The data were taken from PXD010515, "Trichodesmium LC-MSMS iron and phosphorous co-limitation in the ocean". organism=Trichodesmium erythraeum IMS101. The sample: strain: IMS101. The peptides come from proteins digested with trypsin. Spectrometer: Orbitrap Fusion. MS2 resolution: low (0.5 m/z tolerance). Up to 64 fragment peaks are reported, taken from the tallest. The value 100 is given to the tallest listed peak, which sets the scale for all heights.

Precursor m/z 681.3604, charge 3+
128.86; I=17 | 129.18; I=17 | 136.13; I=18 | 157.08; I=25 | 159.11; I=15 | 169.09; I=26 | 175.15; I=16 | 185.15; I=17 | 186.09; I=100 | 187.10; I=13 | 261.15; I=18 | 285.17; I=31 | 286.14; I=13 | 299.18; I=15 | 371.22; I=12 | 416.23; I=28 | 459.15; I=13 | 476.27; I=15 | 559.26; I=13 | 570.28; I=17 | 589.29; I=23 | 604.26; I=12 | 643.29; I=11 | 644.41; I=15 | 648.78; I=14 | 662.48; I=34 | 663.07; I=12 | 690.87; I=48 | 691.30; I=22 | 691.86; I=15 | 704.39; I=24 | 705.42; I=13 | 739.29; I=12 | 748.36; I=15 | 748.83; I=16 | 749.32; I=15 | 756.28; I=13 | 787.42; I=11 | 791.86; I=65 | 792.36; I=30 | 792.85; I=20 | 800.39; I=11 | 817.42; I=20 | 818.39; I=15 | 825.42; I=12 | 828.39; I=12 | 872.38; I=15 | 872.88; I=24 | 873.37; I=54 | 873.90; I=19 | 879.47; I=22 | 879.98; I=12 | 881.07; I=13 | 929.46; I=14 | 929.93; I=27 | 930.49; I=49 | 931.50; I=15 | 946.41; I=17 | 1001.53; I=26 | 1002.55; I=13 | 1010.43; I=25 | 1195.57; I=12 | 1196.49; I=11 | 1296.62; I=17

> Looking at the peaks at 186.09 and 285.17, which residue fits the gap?
With a residue mass of 99.07, valine (V) matches the gap of 99.08.

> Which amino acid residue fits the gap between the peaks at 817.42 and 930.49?
The difference is 113.07, which corresponds to leucine or isoleucine (L/I), residue mass 113.08.

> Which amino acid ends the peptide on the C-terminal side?
Lysine (K)

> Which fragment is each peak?
186.09 b2; 930.49 y8; 662.48 y18+++; 285.17 b3; 169.09 b2-NH3; 1001.53 y9; 704.39 y6; 589.29 y5; 879.47 y16++; 817.42 y7; 261.15 y2; 136.13 imm(Y); 570.28 y10++; 1296.62 y12; 476.27 y4; 931.50 y8 isotope; 929.46 y17++; 648.78 y12++; 1002.55 y9 isotope; 705.42 y6 isotope; 371.22 y3-H2O; 1195.57 y11; 604.26 b12-H2O++; 800.39 y7-NH3; 1196.49 y11 isotope; 787.42 y14++

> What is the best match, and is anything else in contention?
GQVGQLYTGHALIDLSQNK
Match probability: 0.99
Runners-up: none in contention